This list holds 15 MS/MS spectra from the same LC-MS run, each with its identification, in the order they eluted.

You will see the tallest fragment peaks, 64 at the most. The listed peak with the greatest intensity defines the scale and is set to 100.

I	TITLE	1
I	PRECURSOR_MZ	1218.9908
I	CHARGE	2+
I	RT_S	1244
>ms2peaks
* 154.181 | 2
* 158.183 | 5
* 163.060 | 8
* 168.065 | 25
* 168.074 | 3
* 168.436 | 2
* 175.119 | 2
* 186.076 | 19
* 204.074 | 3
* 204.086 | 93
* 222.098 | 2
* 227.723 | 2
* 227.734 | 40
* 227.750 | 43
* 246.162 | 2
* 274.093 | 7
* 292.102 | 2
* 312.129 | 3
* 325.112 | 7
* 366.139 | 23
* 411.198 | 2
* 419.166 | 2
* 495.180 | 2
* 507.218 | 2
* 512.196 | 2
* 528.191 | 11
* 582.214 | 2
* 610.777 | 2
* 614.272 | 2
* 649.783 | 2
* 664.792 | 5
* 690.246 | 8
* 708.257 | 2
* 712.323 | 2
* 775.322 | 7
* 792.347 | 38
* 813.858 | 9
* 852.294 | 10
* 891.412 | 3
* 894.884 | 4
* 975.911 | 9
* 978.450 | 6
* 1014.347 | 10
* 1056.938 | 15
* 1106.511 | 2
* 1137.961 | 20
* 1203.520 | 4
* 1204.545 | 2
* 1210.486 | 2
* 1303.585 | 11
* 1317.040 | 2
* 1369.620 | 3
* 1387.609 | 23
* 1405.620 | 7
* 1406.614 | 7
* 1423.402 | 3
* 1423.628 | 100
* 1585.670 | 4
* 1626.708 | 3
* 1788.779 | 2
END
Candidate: NQSVPLSC(cam)C(cam)R carrying about 1216 Da of N-glycan of unsettled composition
Probability correct: 90%
Other candidates: n/a
Annotation: 1423.628 (Y1), 204.086 (HexNAc), 792.347 (y6), 168.065 (HexNAc-2H2O), 366.139 (HexHexNAc), 186.076 (HexNAc-H2O), 1056.938 (Y5^2+), 528.191 (Hex2HexNAc), 975.911 (Y4^2+), 813.858 (Y2^2+), 775.322 (y6-NH3), 978.450 (y8), 894.884 (Y3^2+), 891.412 (y7), 312.129 (b3-H2O), 1626.708 (Y2), 712.323 (Y1^2+), 175.119 (y1), 610.777 (Y0^2+), 582.214 (y4), 1788.779 (Y3), 411.198 (b4-H2O), 1106.511 (y9), 495.180 (y3)

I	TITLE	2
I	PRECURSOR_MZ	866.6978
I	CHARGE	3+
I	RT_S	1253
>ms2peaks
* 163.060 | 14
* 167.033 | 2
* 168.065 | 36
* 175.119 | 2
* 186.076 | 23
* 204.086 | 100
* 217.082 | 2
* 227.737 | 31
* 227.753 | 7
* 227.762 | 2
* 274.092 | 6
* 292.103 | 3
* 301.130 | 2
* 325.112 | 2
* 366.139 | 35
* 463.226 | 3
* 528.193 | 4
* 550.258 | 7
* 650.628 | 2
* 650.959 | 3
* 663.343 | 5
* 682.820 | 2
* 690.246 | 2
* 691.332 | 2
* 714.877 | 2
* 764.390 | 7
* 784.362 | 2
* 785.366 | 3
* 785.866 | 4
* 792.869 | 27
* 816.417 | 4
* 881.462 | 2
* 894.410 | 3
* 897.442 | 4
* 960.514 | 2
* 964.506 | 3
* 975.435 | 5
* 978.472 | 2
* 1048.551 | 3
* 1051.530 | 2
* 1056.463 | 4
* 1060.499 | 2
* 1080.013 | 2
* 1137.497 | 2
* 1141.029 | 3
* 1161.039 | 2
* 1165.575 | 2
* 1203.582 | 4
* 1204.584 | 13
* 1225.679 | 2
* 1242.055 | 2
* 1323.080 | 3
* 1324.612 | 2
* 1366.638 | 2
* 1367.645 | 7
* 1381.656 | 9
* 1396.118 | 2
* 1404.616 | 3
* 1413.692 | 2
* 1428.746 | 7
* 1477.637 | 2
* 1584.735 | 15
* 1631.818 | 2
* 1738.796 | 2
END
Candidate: SENSSLTLSSSNR with an N-glycan of about 1216 Da, composition not settled
Probability correct: 90%
Other candidates: n/a
Annotation: 204.086 (HexNAc), 168.065 (HexNAc-2H2O), 366.139 (HexHexNAc), 792.869 (Y1^2+), 186.076 (HexNAc-H2O), 1584.735 (Y1), 1381.656 (Y0), 550.258 (y5), 764.390 (y7), 975.435 (Y3^2+), 663.343 (y6), 528.193 (Hex2HexNAc), 1056.463 (Y4^2+), 894.410 (Y2^2+), 964.506 (y9), 650.959 (Y3^3+ iso1), 463.226 (y4), 691.332 (Y0^2+), 217.082 (b2), 1165.575 (y11), 175.119 (y1), 1051.530 (y10), 650.628 (Y3^3+), 1137.497 (Y5^2+)

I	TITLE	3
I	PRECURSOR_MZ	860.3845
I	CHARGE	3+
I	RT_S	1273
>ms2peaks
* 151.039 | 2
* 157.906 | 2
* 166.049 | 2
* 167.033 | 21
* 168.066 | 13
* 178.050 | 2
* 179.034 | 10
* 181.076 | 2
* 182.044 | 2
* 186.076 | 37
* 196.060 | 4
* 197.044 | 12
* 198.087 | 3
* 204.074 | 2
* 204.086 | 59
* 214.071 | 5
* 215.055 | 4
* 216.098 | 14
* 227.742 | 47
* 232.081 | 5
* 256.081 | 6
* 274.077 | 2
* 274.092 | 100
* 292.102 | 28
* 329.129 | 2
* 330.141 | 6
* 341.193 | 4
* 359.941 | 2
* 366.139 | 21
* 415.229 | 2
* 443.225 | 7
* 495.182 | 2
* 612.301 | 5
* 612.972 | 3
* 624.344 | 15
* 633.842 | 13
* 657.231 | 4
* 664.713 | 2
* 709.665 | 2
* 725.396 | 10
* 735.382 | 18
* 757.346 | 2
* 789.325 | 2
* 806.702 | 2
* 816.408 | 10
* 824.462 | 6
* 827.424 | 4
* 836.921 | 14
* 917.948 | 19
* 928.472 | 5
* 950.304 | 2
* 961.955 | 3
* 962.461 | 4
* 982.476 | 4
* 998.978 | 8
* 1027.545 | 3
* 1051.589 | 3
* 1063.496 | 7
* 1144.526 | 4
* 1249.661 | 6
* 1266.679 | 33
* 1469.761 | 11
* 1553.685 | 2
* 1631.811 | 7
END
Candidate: NTNLVTPSVGHK with O-linked sugar of composition HexNAc2Hex2NeuAc2 (+1312.455 Da); the site is not settled
Probability correct: 90%
Other candidates: n/a
Annotation: 274.092 (NeuAc-H2O), 204.086 (HexNAc), 186.076 (HexNAc-H2O), 1266.679 (Y0), 292.102 (NeuAc), 366.139 (HexHexNAc), 735.382 (Y1^2+), 624.344 (y6), 216.098 (b2), 168.066 (HexNAc-2H2O), 633.842 (Y0^2+), 1469.761 (Y1), 725.396 (y7), 443.225 (b4), 824.462 (y8), 330.141 (b3), 341.193 (y3), 657.231 (HexHexNAcNeuAc), 827.424 (b8), 1051.589 (y10), 198.087 (b2-H2O), 415.229 (a4)

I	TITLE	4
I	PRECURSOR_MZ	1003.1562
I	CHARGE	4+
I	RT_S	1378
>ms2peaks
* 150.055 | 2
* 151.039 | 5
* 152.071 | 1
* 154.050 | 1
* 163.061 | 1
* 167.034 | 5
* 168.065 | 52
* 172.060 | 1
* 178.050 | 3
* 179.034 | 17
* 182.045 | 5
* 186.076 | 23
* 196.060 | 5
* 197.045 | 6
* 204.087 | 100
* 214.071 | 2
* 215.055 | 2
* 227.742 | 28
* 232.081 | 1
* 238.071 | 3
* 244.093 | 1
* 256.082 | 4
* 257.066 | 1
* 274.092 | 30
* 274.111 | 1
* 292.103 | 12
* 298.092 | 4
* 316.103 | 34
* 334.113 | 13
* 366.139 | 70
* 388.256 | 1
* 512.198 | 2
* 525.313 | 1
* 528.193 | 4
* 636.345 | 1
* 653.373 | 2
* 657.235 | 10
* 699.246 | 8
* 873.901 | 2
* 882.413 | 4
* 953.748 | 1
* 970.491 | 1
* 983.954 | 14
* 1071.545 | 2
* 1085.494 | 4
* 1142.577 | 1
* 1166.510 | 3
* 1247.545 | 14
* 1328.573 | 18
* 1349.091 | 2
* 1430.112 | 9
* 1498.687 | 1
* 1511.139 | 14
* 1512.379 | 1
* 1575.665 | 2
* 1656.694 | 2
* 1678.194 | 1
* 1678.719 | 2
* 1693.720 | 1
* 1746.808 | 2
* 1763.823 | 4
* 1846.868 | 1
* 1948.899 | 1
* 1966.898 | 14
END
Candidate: DAGYTNATTTDQHGLAK, glycosylated (about 2246 Da of glycan, composition uncertain)
Probability correct: 90%
Other candidates: n/a
Annotation: 204.087 (HexNAc), 366.139 (HexHexNAc), 168.065 (HexNAc-2H2O), 274.092 (NeuAc-H2O), 186.076 (HexNAc-H2O), 1328.573 (Y5^2+), 983.954 (Y1^2+), 1966.898 (Y1), 1247.545 (Y4^2+), 292.103 (NeuAc), 657.235 (HexHexNAcNeuAc), 1085.494 (Y2^2+), 528.193 (Hex2HexNAc), 882.413 (Y0^2+), 1763.823 (Y0), 1166.510 (Y3^2+), 653.373 (y6), 1071.545 (y10), 525.313 (y5), 970.491 (y9), 636.345 (y6-NH3), 388.256 (y4), 1142.577 (y11), 244.093 (b3)

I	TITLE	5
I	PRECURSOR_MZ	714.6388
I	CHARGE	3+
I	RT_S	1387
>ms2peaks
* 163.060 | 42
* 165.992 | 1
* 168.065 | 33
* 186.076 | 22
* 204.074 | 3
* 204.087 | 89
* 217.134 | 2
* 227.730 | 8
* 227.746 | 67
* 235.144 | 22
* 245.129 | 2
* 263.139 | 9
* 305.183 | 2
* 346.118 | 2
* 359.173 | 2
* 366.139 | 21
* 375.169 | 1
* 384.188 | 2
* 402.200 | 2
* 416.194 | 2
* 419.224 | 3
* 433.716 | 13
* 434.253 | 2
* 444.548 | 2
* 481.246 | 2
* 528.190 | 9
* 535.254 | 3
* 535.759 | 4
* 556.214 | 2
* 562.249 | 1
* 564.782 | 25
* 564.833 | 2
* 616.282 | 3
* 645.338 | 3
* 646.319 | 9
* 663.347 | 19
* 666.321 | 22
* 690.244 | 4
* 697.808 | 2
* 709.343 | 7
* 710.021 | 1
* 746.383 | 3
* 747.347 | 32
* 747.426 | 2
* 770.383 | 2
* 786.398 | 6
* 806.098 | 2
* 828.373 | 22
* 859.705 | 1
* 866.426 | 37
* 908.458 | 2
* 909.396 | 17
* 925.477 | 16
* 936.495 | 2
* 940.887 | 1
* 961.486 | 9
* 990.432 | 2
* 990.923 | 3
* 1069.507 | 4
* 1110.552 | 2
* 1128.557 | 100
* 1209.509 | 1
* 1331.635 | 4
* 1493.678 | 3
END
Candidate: YVPFN(HexNAc2Hex5)GTK
Probability correct: 90%
Other candidates: n/a
Annotation: 1128.557 (Y1), 204.087 (HexNAc), 168.065 (HexNAc-2H2O), 747.347 (Y3^2+), 564.782 (Y1^2+), 235.144 (a2), 186.076 (HexNAc-H2O), 666.321 (Y2^2+), 828.373 (Y4^2+), 366.139 (HexHexNAc), 663.347 (y6), 909.396 (Y5^2+), 925.477 (Y0), 263.139 (b2), 646.319 (y6-NH3), 528.190 (Hex2HexNAc), 1331.635 (Y2), 1493.678 (Y3), 645.338 (y6-H2O), 419.224 (y4), 305.183 (y3), 444.548 (Y2^3+), 359.173 (internal PFN), 416.194 (internal PFNG), 245.129 (b2-H2O), 402.200 (y4-NH3)

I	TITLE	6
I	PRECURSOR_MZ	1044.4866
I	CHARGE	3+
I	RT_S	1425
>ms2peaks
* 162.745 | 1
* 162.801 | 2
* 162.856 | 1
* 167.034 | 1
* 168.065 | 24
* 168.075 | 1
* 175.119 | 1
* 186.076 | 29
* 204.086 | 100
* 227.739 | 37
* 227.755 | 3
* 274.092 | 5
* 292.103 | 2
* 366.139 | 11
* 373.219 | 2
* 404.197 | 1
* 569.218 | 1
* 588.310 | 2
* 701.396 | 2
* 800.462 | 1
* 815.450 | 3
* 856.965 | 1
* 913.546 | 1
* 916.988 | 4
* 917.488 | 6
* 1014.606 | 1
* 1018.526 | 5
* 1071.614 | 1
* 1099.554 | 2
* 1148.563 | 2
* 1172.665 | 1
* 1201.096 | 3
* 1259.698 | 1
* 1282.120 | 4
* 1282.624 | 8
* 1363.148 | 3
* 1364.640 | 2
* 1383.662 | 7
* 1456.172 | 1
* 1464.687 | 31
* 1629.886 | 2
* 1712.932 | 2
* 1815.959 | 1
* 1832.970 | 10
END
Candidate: GKANSTGTLVITNPTR with an N-glycan of about 1502 Da, composition not settled
Probability correct: 90%
Other candidates: n/a
Annotation: 204.086 (HexNAc), 186.076 (HexNAc-H2O), 168.065 (HexNAc-2H2O), 366.139 (HexHexNAc), 1832.970 (Y1), 917.488 (Y1^2+ iso1), 1018.526 (Y2^2+), 916.988 (Y1^2+), 815.450 (Y0^2+), 701.396 (y6), 1629.886 (Y0), 373.219 (y3), 1099.554 (Y3^2+), 588.310 (y5), 175.119 (y1), 800.462 (y7), 1259.698 (y12), 913.546 (y8), 1172.665 (y11), 1071.614 (y10)

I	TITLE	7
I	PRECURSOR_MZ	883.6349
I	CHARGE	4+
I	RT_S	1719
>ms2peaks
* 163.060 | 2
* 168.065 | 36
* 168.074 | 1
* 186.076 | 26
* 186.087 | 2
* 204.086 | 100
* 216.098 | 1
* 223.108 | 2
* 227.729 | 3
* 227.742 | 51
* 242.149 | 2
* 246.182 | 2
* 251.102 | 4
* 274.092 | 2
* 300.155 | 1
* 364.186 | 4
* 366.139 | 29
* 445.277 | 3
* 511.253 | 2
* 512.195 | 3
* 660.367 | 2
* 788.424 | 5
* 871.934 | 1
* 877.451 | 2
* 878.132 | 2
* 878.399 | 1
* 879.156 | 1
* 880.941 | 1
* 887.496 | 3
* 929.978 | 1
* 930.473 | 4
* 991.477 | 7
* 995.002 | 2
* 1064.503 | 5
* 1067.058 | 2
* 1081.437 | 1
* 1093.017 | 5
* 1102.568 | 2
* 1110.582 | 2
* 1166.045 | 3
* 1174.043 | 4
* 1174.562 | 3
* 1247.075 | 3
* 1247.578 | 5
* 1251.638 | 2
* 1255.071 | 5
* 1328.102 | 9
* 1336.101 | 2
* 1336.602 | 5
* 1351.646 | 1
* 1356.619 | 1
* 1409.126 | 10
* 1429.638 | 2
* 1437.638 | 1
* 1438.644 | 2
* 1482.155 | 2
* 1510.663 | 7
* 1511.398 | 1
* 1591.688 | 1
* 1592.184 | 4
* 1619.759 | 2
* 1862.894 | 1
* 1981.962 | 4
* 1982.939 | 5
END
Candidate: SYIFIYDGNKNSTTR with an N-glycan of about 1753 Da, composition not settled
Probability correct: 90%
Other candidates: n/a
Annotation: 204.086 (HexNAc), 168.065 (HexNAc-2H2O), 366.139 (HexHexNAc), 186.076 (HexNAc-H2O), 991.477 (Y1^2+), 1255.071 (Y4^2+), 1064.503 (Y1+Fuc^2+), 1093.017 (Y2^2+), 1336.602 (Y5^2+ iso1), 1981.962 (Y1), 364.186 (b3), 251.102 (b2), 1174.043 (Y3^2+), 1166.045 (Y2+Fuc^2+), 512.195 (HexHexNAcFuc), 1336.101 (Y5^2+), 877.451 (y8), 223.108 (a2), 511.253 (b4)

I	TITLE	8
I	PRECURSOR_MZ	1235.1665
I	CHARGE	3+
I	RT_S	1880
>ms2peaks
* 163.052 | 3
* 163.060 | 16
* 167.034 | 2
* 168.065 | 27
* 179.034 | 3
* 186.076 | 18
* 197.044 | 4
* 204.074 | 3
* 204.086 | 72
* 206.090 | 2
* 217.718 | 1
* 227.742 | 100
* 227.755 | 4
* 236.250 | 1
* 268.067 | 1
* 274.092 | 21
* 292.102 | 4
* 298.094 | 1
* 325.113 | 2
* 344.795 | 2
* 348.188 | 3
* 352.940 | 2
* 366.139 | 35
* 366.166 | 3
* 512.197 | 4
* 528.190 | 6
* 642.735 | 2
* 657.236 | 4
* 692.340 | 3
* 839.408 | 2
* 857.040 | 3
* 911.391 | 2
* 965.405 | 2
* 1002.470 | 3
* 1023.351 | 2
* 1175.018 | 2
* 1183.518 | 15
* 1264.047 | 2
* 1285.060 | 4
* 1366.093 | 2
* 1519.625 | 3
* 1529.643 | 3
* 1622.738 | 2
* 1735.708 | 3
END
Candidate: ITNVSEEDSGEYFC(cam)LASNK with an N-glycan of about 1541 Da, composition not settled
Probability correct: 90%
Other candidates: n/a
Annotation: 204.086 (HexNAc), 366.139 (HexHexNAc), 168.065 (HexNAc-2H2O), 186.076 (HexNAc-H2O), 1183.518 (Y1^2+), 528.190 (Hex2HexNAc), 1285.060 (Y2^2+), 692.340 (y6), 1519.625 (y13), 348.188 (y3), 857.040 (Y2^3+), 1735.708 (y15), 1002.470 (y8), 1366.093 (Y3^2+), 839.408 (y7)

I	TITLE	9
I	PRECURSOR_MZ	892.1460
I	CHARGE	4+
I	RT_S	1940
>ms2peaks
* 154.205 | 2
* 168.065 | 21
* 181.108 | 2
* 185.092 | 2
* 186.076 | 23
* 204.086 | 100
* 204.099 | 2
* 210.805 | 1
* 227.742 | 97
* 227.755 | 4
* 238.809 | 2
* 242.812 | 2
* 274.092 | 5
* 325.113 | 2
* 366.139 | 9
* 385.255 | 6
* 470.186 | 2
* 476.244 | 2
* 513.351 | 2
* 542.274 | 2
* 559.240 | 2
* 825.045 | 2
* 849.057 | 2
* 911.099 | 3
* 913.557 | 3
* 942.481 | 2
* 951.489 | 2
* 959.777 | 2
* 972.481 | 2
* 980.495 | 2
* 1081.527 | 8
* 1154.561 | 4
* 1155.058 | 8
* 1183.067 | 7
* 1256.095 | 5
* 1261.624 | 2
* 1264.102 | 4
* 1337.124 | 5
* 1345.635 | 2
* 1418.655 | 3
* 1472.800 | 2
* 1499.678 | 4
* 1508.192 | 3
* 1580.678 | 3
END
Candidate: GEGN(HexNAc4Hex4Fuc1)ETNNMVITWKPLR
Probability correct: 90%
Other candidates: n/a
Annotation: 204.086 (HexNAc), 186.076 (HexNAc-H2O), 168.065 (HexNAc-2H2O), 366.139 (HexHexNAc), 1081.527 (Y1^2+), 1155.058 (Y1+Fuc^2+ iso1), 1183.067 (Y2^2+), 385.255 (y3), 1256.095 (Y2+Fuc^2+), 1154.561 (Y1+Fuc^2+), 1264.102 (Y3^2+), 913.557 (y7), 951.489 (y16^2+), 942.481 (y16-H2O^2+), 1472.800 (y12), 476.244 (y16^4+), 513.351 (y4)

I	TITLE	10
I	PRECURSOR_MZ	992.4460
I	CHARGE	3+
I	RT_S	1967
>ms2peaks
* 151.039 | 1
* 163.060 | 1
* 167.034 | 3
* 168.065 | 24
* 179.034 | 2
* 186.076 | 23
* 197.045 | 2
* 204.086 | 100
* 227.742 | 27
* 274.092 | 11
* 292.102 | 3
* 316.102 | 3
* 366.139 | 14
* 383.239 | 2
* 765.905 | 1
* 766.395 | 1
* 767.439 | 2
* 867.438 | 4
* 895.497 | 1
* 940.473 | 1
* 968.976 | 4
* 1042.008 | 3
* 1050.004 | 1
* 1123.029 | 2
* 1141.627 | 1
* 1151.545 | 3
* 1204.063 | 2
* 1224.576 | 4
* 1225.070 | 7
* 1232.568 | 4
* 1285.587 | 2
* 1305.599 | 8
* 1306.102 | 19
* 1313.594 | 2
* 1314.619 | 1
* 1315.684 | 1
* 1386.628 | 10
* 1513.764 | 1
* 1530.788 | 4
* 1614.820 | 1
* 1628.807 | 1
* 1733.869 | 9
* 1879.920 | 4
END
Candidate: TNSSFVQGLVDHVK plus an N-glycan near 1445 Da; its composition is open
Probability correct: 90%
Other candidates: n/a
Annotation: 204.086 (HexNAc), 168.065 (HexNAc-2H2O), 186.076 (HexNAc-H2O), 366.139 (HexHexNAc), 1733.869 (Y1), 968.976 (Y2^2+), 1530.788 (Y0), 867.438 (Y1^2+), 1879.920 (Y1+Fuc), 1042.008 (Y2+Fuc^2+), 767.439 (y7), 383.239 (y3), 940.473 (Y1+Fuc^2+), 1141.627 (y10), 1050.004 (Y3^2+), 895.497 (y8)

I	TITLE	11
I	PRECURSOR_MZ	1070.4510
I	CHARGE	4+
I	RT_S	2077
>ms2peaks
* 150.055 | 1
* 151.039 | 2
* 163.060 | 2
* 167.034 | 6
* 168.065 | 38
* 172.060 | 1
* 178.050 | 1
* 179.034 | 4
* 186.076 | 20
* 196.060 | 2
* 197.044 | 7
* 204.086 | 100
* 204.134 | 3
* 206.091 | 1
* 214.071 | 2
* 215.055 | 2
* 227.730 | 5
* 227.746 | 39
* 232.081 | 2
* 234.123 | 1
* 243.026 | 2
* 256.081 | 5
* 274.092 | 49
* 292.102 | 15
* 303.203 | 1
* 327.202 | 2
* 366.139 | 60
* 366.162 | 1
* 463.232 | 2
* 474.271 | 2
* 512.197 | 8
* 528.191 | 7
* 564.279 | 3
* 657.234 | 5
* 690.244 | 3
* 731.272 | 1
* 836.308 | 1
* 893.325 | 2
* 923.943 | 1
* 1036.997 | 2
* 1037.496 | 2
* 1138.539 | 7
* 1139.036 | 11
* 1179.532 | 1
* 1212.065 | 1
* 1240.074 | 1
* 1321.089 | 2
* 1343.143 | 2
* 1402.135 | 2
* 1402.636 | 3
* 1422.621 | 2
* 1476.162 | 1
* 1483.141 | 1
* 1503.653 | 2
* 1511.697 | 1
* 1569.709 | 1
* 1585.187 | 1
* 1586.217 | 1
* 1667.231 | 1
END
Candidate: VINFYAGANQSMNVTC(cam)VGK plus an N-glycan near 2206 Da; its composition is open
Probability correct: 90%
Other candidates: n/a
Annotation: 204.086 (HexNAc), 366.139 (HexHexNAc), 274.092 (NeuAc-H2O), 168.065 (HexNAc-2H2O), 186.076 (HexNAc-H2O), 292.102 (NeuAc), 1139.036 (Y1^2+ iso1), 512.197 (HexHexNAcFuc), 528.191 (Hex2HexNAc), 1138.539 (Y1^2+), 657.234 (HexHexNAcNeuAc), 564.279 (y5), 1402.636 (Y4^2+ iso1), 204.134 (y2), 1037.496 (Y0^2+ iso1), 327.202 (b3), 463.232 (y4), 1402.135 (Y4^2+), 1036.997 (Y0^2+), 474.271 (b4), 1240.074 (Y2^2+), 303.203 (y3)

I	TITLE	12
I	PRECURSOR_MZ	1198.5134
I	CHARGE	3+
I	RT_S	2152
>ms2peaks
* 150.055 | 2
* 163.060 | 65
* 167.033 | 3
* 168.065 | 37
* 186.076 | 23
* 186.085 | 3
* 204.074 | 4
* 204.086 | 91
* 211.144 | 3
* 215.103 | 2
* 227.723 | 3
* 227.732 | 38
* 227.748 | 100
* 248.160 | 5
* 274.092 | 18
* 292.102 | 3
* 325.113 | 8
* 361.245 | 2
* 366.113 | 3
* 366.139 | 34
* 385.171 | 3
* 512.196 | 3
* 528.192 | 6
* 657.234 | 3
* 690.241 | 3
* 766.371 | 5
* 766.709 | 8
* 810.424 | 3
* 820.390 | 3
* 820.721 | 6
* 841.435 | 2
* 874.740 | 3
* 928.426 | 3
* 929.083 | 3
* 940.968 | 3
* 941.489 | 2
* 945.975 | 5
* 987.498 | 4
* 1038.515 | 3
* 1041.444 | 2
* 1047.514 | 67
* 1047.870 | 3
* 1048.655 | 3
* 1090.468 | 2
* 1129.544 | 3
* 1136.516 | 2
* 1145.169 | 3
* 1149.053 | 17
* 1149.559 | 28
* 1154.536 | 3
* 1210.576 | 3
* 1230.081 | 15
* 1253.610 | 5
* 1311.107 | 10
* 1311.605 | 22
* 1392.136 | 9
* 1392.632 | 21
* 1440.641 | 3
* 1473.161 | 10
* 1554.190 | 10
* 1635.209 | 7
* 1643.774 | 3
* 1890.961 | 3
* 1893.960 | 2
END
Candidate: VDC(cam)TPLMHSLVYNLTK plus an N-glycan near 1703 Da; its composition is open
Probability correct: 90%
Other candidates: n/a
Annotation: 204.086 (HexNAc), 1047.514 (Y1^2+), 168.065 (HexNAc-2H2O), 366.139 (HexHexNAc), 1149.559 (Y2^2+ iso1), 186.076 (HexNAc-H2O), 1311.605 (Y4^2+ iso1), 1392.632 (Y5^2+ iso1), 1149.053 (Y2^2+), 1230.081 (Y3^2+), 1311.107 (Y4^2+), 1392.136 (Y5^2+), 766.709 (Y2^3+ iso1), 528.192 (Hex2HexNAc), 820.721 (Y3^3+ iso1), 766.371 (Y2^3+), 248.160 (y2), 945.975 (Y0^2+), 1253.610 (b11), 1890.961 (Y0), 820.390 (Y3^3+), 211.144 (internal PL), 1643.774 (b14), 1154.536 (b10), 928.426 (Y5^3+), 1041.444 (b9), 1136.516 (b10-H2O), 215.103 (b2), 361.245 (y3)

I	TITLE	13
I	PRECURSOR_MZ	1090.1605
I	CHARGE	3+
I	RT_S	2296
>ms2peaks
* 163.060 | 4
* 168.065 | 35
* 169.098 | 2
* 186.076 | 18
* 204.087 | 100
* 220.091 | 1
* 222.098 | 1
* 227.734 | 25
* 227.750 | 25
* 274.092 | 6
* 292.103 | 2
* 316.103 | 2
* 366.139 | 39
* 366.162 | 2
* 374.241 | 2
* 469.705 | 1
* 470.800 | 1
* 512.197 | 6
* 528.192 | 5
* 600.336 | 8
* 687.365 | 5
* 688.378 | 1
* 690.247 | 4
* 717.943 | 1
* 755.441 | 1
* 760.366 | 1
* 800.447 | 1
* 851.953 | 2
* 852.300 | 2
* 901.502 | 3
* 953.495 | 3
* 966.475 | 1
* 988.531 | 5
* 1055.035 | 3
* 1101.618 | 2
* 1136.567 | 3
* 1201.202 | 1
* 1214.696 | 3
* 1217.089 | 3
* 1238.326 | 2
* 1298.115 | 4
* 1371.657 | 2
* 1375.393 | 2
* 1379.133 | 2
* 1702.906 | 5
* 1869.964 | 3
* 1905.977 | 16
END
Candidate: NC(cam)TLLLSTLSPELGGK with an N-glycan of about 1566 Da, composition not settled
Probability correct: 90%
Other candidates: n/a
Annotation: 204.087 (HexNAc), 366.139 (HexHexNAc), 168.065 (HexNAc-2H2O), 186.076 (HexNAc-H2O), 1905.977 (Y1), 600.336 (y6), 512.197 (HexHexNAcFuc), 528.192 (Hex2HexNAc), 1702.906 (Y0), 988.531 (y10), 687.365 (y7), 1298.115 (Y5^2+), 1214.696 (y12), 1217.089 (Y4^2+), 1055.035 (Y2^2+), 953.495 (Y1^2+), 901.502 (y9), 851.953 (Y0^2+), 374.241 (y4), 1101.618 (y11), 800.447 (y8)

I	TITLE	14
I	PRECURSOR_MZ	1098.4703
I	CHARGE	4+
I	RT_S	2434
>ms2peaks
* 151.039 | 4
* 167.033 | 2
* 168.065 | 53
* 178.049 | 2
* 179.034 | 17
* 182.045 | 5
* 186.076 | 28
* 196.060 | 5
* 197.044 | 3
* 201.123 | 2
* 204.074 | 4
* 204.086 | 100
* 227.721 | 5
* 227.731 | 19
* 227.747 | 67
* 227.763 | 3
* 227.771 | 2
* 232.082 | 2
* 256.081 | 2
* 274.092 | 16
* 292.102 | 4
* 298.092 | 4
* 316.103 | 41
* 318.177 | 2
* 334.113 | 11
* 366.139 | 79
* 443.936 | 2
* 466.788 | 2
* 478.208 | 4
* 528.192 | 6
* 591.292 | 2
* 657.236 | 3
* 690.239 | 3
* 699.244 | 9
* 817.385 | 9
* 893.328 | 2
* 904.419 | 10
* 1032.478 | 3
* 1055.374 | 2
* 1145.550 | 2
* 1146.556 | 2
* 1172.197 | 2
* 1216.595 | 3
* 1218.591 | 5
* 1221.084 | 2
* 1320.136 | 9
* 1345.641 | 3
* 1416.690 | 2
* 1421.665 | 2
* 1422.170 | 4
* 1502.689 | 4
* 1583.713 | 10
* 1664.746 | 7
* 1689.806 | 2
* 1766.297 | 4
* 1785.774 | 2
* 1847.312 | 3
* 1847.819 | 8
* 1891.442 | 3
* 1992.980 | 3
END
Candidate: SLGEVN(HexNAc5Hex4NeuAc1)FTATAEALQSPELC(cam)GNK
Probability correct: 90%
Other candidates: n/a
Annotation: 204.086 (HexNAc), 366.139 (HexHexNAc), 168.065 (HexNAc-2H2O), 186.076 (HexNAc-H2O), 274.092 (NeuAc-H2O), 1583.713 (Y4^2+), 904.419 (y8), 1320.136 (Y1^2+), 817.385 (y7), 1664.746 (Y5^2+), 528.192 (Hex2HexNAc), 1218.591 (Y0^2+), 292.102 (NeuAc), 478.208 (y4), 1422.170 (Y2^2+ iso1), 1502.689 (Y3^2+), 657.236 (HexHexNAcNeuAc), 1345.641 (y12), 1216.595 (y11), 1032.478 (y9), 1689.806 (y16), 318.177 (y3), 591.292 (y5), 1421.665 (Y2^2+), 1416.690 (y13), 201.123 (b2)

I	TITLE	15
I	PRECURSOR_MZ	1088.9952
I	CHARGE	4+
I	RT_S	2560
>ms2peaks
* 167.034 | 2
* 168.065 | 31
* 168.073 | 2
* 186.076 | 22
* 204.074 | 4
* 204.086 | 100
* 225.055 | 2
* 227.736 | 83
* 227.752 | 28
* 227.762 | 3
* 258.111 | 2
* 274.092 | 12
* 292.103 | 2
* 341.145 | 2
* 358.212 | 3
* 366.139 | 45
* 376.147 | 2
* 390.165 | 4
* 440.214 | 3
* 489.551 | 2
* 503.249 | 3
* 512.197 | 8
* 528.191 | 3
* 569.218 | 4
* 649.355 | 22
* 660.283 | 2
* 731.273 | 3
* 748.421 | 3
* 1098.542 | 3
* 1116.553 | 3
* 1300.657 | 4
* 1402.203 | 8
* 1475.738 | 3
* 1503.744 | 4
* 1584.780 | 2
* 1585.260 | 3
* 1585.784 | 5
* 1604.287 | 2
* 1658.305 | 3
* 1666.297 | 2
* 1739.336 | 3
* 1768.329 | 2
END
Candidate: EQTVSDPFLVVSNTSTFVPYEIK carrying about 1753 Da of N-glycan of unsettled composition
Probability correct: 90%
Other candidates: n/a
Annotation: 204.086 (HexNAc), 366.139 (HexHexNAc), 168.065 (HexNAc-2H2O), 186.076 (HexNAc-H2O), 649.355 (y5), 1402.203 (Y1^2+), 512.197 (HexHexNAcFuc), 1503.744 (Y2^2+), 390.165 (internal PYE), 1300.657 (Y0^2+), 748.421 (y6), 358.212 (internal PFL), 528.191 (Hex2HexNAc), 1116.553 (b10), 440.214 (b4-H2O), 1098.542 (b10-H2O), 503.249 (internal PYEI), 1584.780 (Y3^2+), 341.145 (b3-H2O), 660.283 (b6), 258.111 (b2)

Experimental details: The protease here was trypsin. Fragment ions were generated by HCD.